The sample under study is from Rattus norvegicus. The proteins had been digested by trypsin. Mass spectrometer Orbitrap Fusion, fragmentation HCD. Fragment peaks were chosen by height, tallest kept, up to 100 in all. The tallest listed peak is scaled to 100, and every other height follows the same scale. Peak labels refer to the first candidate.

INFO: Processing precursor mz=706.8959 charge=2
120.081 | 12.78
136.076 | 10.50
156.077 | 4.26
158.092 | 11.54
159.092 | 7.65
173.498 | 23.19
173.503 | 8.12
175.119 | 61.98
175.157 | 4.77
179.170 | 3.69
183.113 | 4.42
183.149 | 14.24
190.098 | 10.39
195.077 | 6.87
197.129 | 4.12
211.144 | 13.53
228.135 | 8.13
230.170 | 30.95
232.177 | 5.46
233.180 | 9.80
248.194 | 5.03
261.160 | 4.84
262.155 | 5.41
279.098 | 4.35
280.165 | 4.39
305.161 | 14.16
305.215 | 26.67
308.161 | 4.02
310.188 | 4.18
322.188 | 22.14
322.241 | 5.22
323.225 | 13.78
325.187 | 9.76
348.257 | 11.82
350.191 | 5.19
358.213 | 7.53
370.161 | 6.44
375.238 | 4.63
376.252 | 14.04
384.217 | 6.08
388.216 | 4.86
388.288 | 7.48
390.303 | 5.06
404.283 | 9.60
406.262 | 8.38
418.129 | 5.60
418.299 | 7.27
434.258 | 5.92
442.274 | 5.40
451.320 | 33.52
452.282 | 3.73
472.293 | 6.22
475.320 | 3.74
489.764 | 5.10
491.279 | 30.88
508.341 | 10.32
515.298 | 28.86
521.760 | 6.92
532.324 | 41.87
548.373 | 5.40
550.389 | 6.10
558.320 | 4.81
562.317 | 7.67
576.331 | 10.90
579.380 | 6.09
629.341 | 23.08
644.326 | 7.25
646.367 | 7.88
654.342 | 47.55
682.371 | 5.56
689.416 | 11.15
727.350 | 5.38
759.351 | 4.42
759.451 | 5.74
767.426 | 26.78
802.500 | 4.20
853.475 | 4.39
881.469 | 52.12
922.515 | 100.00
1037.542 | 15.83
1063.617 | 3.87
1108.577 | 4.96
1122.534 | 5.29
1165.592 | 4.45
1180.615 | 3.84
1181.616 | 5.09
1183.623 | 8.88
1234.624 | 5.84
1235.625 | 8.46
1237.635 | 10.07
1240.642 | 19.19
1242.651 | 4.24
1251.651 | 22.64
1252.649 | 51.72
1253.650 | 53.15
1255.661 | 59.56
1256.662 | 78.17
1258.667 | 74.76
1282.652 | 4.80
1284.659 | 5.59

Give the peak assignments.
{"imm. F": 120.081, "imm. Y": 136.076, "y1-NH3+": 158.092, "y1+": 175.119, "y2-NH3+": 305.161, "intact tag": 305.215, "y2+": 322.188, "LNP internal": 325.187, "a1+": 348.257, "PLF internal": 358.213, "b1+": 376.252, "b2+": 491.279, "y4-NH3+": 515.298, "y4+": 532.324, "y5-NH3+": 629.341, "y5+": 646.367, "b3+": 654.342, "y6+": 759.451, "b4+": 767.426, "a5+": 853.475, "b5+": 881.469, "y7+": 922.515, "y8+": 1037.542}

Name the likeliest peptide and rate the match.
[TMTpro]-ADYLNPLFR
Est. probability: 99%
Competing matches: nothing close

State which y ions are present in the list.
y1, y2, y4, y5, y6, y7 and y8.

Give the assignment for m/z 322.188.
Identity of m/z 322.188: y2+ - the last 2 residues (FR), charge 1+.

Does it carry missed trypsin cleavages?
No missed cleavages.